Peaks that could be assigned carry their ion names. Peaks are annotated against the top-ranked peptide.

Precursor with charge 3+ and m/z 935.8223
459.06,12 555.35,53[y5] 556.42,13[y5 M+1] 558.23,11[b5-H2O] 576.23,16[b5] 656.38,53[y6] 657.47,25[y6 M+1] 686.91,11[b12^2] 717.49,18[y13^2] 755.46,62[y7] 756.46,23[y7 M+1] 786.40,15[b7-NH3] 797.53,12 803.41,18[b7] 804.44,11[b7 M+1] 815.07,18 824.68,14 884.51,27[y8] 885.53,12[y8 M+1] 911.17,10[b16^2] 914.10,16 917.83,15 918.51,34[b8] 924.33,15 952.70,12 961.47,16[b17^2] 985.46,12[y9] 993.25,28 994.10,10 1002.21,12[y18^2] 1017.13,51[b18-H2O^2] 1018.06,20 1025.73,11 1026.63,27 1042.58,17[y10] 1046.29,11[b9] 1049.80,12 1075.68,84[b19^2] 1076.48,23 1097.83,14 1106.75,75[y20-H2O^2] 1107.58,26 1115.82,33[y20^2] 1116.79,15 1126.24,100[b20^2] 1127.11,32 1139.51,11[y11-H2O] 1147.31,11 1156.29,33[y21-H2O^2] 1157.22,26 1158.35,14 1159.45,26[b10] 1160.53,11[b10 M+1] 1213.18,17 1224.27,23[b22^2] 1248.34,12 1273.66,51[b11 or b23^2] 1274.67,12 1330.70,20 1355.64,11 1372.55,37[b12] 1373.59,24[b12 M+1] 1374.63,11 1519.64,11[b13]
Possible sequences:
1. EYALVNLDQLNVFEDGTEVTPVVLK	99%
Mods: none
Elemental formula: C127H201N29O42
Monoisotopic mass: 2804.4484 Da
Precursor mass error: -1.2 ppm
Share of listed intensity explained: 69%
Bond coverage: 14 of 24
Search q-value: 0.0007

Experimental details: The proteins had been digested by trypsin. Mass spectrometer LTQ Orbitrap Velos, fragmentation CID. Fragment m/z values are accurate only to about 0.5.